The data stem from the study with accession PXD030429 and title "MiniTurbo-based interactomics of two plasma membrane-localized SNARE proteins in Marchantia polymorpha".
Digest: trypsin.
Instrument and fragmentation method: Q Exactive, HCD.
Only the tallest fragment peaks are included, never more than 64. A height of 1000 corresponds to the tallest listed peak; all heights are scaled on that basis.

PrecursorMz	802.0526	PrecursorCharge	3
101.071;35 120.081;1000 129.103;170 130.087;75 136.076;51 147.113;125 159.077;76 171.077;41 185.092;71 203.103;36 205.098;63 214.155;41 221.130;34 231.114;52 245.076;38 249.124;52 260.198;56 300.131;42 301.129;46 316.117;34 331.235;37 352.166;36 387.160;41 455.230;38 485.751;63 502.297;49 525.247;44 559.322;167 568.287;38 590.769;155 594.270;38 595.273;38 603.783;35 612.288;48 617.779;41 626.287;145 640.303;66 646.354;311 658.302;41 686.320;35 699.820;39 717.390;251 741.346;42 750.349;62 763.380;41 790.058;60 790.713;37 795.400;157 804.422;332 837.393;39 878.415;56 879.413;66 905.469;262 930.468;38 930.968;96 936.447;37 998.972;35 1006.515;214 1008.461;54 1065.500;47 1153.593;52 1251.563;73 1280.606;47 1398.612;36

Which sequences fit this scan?
FGFNQKDVEDAFTTSASGGNAIK
Posterior probability: 0.99

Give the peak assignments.
101.07 imm(Q) | 120.08 imm(F) | 129.10 y1-H2O | 130.09 y1-NH3 | 147.11 y1 | 159.08 internal SA | 185.09 internal TT-H2O | 203.10 internal TT | 205.10 b2 | 221.13 internal FT-CO | 231.11 internal FT-H2O | 245.08 internal ED | 249.12 internal FT | 260.20 y2 | 300.13 internal GGNA | 316.12 internal EDA | 331.24 y3 | 352.17 b3 | 502.30 y5 | 559.32 y6 | 568.29 y12-H2O 2+ | 590.77 b10 2+ | 594.27 b5 | 617.78 b11-NH3 2+ | 626.29 b11 2+ | 646.35 y7 | 699.82 b12 2+ | 717.39 y8 | 741.35 b13-H2O 2+ | 750.35 b13 2+ | 804.42 y9 | 837.39 b7 | 905.47 y10 | 1006.52 y11 | 1065.50 b9 | 1153.59 y12 | 1251.56 b11